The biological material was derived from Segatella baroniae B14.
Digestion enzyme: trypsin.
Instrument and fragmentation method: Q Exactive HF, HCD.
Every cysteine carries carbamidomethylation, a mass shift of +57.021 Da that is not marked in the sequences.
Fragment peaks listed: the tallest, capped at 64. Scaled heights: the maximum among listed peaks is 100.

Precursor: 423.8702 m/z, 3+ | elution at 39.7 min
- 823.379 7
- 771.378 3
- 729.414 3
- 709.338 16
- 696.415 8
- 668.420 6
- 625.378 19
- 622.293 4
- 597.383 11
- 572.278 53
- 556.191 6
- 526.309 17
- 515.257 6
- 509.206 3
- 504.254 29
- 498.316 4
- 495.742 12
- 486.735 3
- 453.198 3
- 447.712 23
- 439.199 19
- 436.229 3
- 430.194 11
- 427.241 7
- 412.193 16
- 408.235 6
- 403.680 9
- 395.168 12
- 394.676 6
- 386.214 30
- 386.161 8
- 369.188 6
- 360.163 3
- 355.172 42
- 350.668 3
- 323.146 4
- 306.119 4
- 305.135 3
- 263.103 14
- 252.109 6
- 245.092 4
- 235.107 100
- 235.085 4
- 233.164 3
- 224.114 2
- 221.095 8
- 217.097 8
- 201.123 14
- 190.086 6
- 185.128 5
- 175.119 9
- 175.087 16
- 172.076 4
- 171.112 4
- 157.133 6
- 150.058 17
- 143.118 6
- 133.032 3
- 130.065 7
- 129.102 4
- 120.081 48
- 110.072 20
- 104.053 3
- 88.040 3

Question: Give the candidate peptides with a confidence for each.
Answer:
1. DFLANHGEPNR, confident, 99%

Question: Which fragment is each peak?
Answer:
* 175.119 = y1
* 386.214 = y3
* 515.257 = y4
* 572.278 = y5
* 709.338 = y6
* 355.172 = y6^2
* 823.379 = y7
* 412.193 = y7^2
* 447.712 = y8^2
* 504.254 = y9^2
* 263.103 = b2
* 369.188 = y3-NH3
* 403.680 = y7-NH3^2
* 439.199 = y8-NH3^2
* 495.742 = y9-NH3^2
* 245.092 = b2-H2O
* 88.040 = a1
* 235.107 = a2
* 157.133 = internal LA-CO
* 185.128 = internal LA
* 224.114 = internal NH-CO
* 252.109 = internal NH
* 323.146 = internal ANH
* 436.229 = internal LANH
* 110.072 = imm(H)
* 120.081 = imm(F)

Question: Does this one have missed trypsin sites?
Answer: No.

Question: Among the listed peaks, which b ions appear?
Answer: b2.

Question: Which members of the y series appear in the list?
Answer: y1, y3, y4, y5, y6, y7, y8 and y9.